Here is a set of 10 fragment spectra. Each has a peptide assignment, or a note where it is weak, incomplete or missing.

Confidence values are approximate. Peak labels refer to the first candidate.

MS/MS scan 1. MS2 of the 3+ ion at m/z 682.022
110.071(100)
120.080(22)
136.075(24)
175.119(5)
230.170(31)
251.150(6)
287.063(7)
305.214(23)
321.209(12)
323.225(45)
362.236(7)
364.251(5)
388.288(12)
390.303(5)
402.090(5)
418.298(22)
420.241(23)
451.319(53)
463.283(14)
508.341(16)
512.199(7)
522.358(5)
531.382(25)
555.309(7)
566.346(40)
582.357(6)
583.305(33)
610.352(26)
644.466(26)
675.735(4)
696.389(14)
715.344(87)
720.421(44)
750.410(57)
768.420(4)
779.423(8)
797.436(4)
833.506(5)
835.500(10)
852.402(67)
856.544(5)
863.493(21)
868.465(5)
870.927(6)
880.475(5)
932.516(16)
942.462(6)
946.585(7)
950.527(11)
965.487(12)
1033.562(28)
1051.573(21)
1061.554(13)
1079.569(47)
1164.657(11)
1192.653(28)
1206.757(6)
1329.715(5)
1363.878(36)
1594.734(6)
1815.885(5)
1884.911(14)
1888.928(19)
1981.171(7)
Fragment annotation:
451.319: y1 +K[+304.2071]
566.346: y2 +D
715.344: y3 +C[+45.9877]
852.402: y4 +H
965.487: y5 +L
362.236: b1 +[+304.2071]-G
463.283: b2 +T
610.352: b3 +F
768.420: b5 +AS
950.527: b7 +LS[-18.0106]
1079.569: b8 +E
1192.653: b9 +L
1329.715: b10 +H
750.410: b5-H2O
863.493: b6-H2O
932.516: b7-H2O
1061.554: b8-H2O
582.357: a3
1051.573: a8
1164.657: a9
251.150: int. LH
287.063: int. HC[+45.9877]
402.090: int. HC[+45.9877]D
110.071: Imm-H
120.080: Imm-F
305.214: tag ion
Possible sequences:
  [+304.2071]-GTFASLS[-18.0106]ELHC[+45.9877]DK[+304.2071] (confidence 0.30)
  [+304.2071]-GTFAS[-18.0106]LSELHC[+45.9877]DK[+304.2071] (confidence 0.05)

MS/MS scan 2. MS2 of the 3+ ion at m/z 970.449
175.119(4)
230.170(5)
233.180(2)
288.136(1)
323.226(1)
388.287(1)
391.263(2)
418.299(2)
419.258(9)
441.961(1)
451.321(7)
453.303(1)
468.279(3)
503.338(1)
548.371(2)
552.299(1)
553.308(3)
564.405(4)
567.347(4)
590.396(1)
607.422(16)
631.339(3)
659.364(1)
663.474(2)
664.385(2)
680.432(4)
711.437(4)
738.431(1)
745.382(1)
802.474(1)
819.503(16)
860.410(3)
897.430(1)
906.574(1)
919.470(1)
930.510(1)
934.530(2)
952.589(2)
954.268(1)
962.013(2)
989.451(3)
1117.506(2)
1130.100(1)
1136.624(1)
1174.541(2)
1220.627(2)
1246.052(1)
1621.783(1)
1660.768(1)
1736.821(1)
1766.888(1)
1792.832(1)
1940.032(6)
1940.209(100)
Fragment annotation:
175.119: y1 +R
607.422: y2 +K[+304.2071]
819.503: y4 +PD
934.530: y5 +D
1136.624: y7 +TT
1792.832: y12
1246.052: y18(2+)
419.258: b1 +[+304.2071]-N
631.339: b3 +PD
745.382: b4 +N
860.410: b5 +D
989.451: b6 +E
1117.506: b7 +Q
1174.541: b8 +G
590.396: y2-NH3
802.474: y4-NH3
391.263: a1
Possible sequences:
  [+304.2071]-NPDNDEQGPW[+3.9949]C[+45.9877]YTTDPDK[+304.2071]R (confidence 0.40)

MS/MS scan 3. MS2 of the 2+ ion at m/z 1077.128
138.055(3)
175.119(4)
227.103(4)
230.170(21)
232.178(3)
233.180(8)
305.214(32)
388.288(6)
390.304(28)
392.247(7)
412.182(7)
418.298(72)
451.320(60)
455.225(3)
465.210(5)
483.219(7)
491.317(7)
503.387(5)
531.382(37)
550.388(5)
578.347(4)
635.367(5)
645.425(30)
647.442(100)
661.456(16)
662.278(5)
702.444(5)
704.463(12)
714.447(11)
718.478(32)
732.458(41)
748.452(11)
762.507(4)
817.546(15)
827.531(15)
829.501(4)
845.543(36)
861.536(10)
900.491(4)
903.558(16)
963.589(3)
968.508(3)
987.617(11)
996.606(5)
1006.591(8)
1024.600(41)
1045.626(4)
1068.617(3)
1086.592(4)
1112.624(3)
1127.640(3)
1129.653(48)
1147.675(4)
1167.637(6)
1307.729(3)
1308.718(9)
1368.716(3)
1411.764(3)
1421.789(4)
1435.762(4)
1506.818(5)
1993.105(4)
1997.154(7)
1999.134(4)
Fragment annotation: no ion series assigned
Possible sequences: unassigned

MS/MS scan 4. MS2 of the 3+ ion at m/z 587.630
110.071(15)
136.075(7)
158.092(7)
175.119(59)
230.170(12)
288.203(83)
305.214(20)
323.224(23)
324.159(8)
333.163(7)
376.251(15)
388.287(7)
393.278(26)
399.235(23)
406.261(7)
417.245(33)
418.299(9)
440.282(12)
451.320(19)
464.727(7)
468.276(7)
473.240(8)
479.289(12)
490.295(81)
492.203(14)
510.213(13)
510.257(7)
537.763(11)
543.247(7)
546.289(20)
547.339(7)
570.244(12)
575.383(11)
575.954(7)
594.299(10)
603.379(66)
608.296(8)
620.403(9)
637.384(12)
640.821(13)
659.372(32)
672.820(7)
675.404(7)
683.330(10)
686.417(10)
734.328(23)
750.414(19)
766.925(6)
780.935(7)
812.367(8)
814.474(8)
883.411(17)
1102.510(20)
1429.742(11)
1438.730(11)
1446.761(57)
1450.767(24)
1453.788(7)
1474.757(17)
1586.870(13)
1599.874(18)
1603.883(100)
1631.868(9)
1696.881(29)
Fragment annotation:
175.119: y1 +R
288.203: y2 +L
417.245: y3 +E
546.289: y4 +E
659.372: y5 +I
812.367: y6 +E[+23.9581]
883.411: y7 +A
376.251: b1 +[+304.2071]-A
490.295: b2 +N
603.379: b3 +L
750.414: b4 +M[+15.9949]
1102.510: b7 +QAE[+23.9581]
158.092: y1-NH3
399.235: y3-H2O
686.417: b4-CH4SO
814.474: b5-CH4SO
575.383: a3
305.214: tag ion
Possible sequences:
  [+304.2071]-ANLM[+15.9949]QAEIEELR with an aluminium ion in place of three protons (+23.958 Da) (unlocalised) (confidence 0.90)

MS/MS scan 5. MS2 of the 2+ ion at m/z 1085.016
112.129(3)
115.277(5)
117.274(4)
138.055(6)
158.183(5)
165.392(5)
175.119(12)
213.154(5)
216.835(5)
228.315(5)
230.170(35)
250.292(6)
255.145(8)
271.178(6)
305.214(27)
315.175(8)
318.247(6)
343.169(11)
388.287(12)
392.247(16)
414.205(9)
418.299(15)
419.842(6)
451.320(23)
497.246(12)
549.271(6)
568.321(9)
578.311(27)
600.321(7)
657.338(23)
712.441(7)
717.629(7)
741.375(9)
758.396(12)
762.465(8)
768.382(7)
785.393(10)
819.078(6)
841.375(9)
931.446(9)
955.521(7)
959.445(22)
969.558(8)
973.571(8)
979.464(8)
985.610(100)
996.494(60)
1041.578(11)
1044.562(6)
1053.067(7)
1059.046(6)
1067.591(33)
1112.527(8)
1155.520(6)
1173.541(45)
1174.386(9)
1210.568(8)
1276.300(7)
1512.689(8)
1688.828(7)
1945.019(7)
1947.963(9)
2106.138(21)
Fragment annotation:
451.320: y1 +K[+304.2071]
600.321: y2 +C[+45.9877]
657.338: y3 +G
785.393: y4 +Q
996.494: y6 +PN
392.247: b1 +[+304.2071]-S
578.311: b3 +GE
741.375: b4 +Y
959.445: b5 +W[+31.9898]
1173.541: b7 +VD
1512.689: b10 +PNQ
979.464: y6-NH3
1155.520: b7-H2O
931.446: a5
305.214: tag ion
Possible sequences:
  [+304.2071]-SGEYW[+31.9898]VDPNQGC[+45.9877]K[+304.2071] (confidence 0.40)

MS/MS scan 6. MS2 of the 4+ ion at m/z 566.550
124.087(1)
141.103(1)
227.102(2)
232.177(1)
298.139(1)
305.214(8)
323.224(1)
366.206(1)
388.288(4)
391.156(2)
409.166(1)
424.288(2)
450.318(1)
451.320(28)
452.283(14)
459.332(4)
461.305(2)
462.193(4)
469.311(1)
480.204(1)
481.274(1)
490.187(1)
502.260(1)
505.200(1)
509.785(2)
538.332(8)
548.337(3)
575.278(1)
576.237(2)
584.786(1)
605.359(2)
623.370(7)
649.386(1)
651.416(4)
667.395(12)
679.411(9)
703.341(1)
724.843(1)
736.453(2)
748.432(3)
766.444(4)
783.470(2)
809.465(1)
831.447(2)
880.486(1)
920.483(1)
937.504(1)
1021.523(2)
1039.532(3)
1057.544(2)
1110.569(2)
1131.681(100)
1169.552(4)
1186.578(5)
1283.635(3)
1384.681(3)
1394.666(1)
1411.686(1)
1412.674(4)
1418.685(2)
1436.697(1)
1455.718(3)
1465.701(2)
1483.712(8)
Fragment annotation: no ion series assigned
Possible sequences: unidentified

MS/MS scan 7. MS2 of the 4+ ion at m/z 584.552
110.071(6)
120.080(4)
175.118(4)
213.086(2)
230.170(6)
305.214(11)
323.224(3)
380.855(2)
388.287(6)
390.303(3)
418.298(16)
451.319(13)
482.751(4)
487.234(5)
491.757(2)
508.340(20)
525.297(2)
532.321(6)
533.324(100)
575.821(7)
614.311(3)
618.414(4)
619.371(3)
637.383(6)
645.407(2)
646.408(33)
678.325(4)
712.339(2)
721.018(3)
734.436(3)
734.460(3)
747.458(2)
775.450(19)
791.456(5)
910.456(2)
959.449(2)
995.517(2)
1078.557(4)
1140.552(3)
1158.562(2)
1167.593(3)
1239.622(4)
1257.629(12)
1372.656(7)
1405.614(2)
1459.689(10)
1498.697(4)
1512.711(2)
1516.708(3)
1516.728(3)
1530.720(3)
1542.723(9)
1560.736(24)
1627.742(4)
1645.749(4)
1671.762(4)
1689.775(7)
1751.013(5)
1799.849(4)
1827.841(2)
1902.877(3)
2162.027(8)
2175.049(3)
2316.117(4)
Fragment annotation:
451.319: y1 +K[+304.2071]
508.340: y2 +G
637.383: y3 +E
734.436: y4 +P
791.456: y5 +G
1158.562: y8 +SLE[+37.9469]
1257.629: y9 +V
1372.656: y10 +D
1459.689: y11 +S
1560.736: y12 +T
1689.775: y13 +E
959.449: y15(2+) +DI
418.298: b1 +[+304.2071]-L
533.324: b2 +D
646.408: b3 +I
775.450: b4 +E
1078.557: b7 +TSD
1827.841: b14
619.371: y3-H2O
1140.552: y8-H2O
1239.622: y9-H2O
678.325: y10-NH3(2+)
1542.723: y12-H2O
1671.762: y13-H2O
390.303: a1
618.414: a3
747.458: a4
1799.849: a14
305.214: tag ion
Possible sequences:
  [+304.2071]-LDIETSDVSLEGPEGK[+304.2071], carrying a calcium ion in place of two protons (+37.947 Da) at an undetermined site (confidence 0.90)

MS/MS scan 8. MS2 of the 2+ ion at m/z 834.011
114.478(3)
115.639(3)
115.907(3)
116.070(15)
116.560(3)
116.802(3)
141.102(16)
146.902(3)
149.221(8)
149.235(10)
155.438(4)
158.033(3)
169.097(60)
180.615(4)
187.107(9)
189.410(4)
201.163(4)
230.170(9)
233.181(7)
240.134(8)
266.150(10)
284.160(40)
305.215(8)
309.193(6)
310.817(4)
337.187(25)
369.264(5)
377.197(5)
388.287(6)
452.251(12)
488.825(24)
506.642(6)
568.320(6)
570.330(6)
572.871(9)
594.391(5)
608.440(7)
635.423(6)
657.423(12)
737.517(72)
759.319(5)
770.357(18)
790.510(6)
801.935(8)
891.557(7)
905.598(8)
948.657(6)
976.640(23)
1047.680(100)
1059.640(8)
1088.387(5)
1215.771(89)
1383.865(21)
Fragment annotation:
116.070: y1 +P
187.107: y2 +A
284.160: y3 +P
452.251: y5 +PA
737.517: b1 +[+304.2071]-K[+304.2071]
905.598: b3 +PA
976.640: b4 +A
1047.680: b5 +A
572.871: b6(2+) +P
1215.771: b7 +A
1383.865: b9 +PA
169.097: y2-H2O
266.150: y3-H2O
337.187: y4-H2O
240.134: int. PAA
305.215: tag ion
Possible sequences:
  [+304.2071]-K[+304.2071]PAAAPAPAPAP (confidence 0.99)

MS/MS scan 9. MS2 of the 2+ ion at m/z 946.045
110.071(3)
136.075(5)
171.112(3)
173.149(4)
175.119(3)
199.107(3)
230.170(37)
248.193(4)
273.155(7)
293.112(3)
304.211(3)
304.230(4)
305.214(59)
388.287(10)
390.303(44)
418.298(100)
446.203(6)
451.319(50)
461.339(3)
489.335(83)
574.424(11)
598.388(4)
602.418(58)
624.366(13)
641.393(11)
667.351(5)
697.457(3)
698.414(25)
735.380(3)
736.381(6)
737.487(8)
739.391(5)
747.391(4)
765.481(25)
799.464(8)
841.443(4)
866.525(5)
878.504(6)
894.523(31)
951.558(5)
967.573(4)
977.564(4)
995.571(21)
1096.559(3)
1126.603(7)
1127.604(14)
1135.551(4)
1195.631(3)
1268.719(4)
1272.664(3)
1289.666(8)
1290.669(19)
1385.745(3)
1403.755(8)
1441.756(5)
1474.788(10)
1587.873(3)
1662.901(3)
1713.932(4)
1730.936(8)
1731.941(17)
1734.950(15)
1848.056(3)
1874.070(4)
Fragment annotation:
451.319: y1 +K[+304.2071]
641.393: y2 +W[+3.9949]
698.414: y3 +G
799.464: y4 +T
1126.603: y7 +ETP
1289.666: y8 +Y
418.298: b1 +[+304.2071]-I
489.335: b2 +A
602.418: b3 +L
765.481: b4 +Y
894.523: b5 +E
995.571: b6 +T
624.366: y2-NH3
878.504: y5-H2O
977.564: b6-H2O
390.303: a1
461.339: a2
574.424: a3
737.487: a4
866.525: a5
967.573: a6
171.112: int. TP-CO
199.107: int. TP
293.112: int. YE
446.203: int. PTGW[+3.9949]
136.075: Imm-Y
305.214: tag ion
Possible sequences:
  [+304.2071]-IALYETPTGW[+3.9949]K[+304.2071] (confidence 0.90)

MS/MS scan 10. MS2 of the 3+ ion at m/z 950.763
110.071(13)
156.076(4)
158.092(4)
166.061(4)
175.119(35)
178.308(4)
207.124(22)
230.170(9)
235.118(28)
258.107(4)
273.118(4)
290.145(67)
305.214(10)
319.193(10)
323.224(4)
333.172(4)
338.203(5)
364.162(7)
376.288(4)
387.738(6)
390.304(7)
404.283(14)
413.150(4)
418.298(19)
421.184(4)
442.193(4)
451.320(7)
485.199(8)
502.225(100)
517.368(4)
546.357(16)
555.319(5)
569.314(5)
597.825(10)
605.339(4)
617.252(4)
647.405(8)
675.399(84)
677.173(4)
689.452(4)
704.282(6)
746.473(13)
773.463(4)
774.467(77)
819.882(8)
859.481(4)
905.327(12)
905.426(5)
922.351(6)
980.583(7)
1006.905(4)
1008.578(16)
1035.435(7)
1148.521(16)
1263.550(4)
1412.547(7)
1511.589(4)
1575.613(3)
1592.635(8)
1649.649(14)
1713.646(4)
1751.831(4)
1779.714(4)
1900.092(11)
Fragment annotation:
175.119: y1 +R
290.145: y2 +D
502.225: y4 +PD
617.252: y5 +D
704.282: y6 +S
922.351: y7 +W[+31.9898]
1035.435: y8 +L
1148.521: y9 +L
1263.550: y10 +D
1412.547: y11 +C[+45.9877]
1713.646: y14 +GPM[+15.9949]
418.298: b1 +[+304.2071]-L
546.357: b2 +Q
675.399: b3 +E
774.467: b4 +V
1008.578: b6 +PH
569.314: b7(2+) +E
597.825: b8(2+) +G
158.092: y1-NH3
273.118: y2-NH3
485.199: y4-NH3
905.327: y7-NH3
1592.635: y13-CH4SO
1649.649: y14-CH4SO
1751.831: b13-CH4SO
390.304: a1
647.405: a3
746.473: a4
980.583: a6
207.124: int. PH-CO
235.118: int. PH
258.107: int. QE
364.162: int. PHE
421.184: int. PHEG
110.071: Imm-H
305.214: tag ion
Possible sequences:
  [+304.2071]-LQEVPHEGPM[+15.9949]C[+45.9877]DLLW[+31.9898]SDPDDR (confidence 0.30)
  [+304.2071]-LQEVPHEGP[+15.9949]MC[+45.9877]DLLW[+31.9898]SDPDDR (confidence 0.05)

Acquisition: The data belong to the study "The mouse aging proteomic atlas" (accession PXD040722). Species: Mus musculus. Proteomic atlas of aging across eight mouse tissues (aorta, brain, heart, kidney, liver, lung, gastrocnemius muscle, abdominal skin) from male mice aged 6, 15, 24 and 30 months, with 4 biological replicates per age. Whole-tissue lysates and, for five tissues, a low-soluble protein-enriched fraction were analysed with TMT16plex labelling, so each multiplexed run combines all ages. Peptides were produced with trypsin as the protease. The instrument in this experiment was Orbitrap Fusion Lumos.